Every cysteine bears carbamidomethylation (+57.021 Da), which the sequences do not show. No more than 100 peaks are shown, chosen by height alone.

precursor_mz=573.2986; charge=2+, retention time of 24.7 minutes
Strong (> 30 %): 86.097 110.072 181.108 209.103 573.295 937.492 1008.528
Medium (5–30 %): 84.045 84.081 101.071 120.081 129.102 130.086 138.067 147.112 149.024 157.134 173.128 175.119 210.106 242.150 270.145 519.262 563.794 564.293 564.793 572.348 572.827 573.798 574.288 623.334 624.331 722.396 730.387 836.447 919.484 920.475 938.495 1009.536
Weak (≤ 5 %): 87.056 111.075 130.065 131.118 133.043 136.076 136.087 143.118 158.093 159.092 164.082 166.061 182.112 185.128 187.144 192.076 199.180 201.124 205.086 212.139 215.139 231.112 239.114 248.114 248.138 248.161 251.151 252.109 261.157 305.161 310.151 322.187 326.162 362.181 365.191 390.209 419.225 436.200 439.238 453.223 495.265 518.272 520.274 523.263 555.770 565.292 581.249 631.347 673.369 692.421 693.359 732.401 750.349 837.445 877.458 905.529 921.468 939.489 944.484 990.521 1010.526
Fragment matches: 86.097 = imm(L/I); 87.056 = imm(N); 110.072 = imm(H); 111.075 = imm(H) 13C; 120.081 = imm(F); 158.093 = y1-17; 175.119 = y1; 181.108 = a2; 182.112 = a2 13C; 209.103 = b2; 210.106 = b2 13C; 305.161 = y2-17; 310.151 = b3; 322.187 = y2; 436.200 = y3-17; 453.223 = y3; 495.265 = a5; 523.263 = b5; 564.293 = precursor-18^2+; 564.793 = precursor-18^2+ 13C; 565.292 = precursor-18^2+ 13C2; 573.295 = precursor^2+; 573.798 = precursor^2+ 13C; 623.334 = y5; 624.331 = y5 13C; 693.359 = b7; 722.396 = y6; 836.447 = y7; 837.445 = y7 13C; 919.484 = y8-18; 920.475 = y8-17; 937.492 = y8; 938.495 = y8 13C; 990.521 = y9-18; 1008.528 = y9; 1009.536 = y9 13C
Top candidate: HATNVGIMFR (0.99)
PTMs: none
Precursor error: +1.3 ppm
Cleavages seen: 8 of 9
From protein: Fumarylacetoacetase (FAH, P16930)
Taxon: Homo sapiens
Observed mass: 1144.583 Da
Residues the ladder does not order: G6-I7

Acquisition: Species: Homo sapiens. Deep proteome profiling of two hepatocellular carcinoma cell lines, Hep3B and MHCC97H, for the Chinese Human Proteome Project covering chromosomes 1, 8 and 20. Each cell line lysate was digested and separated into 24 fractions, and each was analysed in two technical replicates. Sample details: run type: fraction series; strain: Hep3B; material: cells; health: hepatocellular carcinoma; method: Q Exactive, data-dependent LC-MS/MS; fraction: fraction 11. The method of fragmentation was HCD.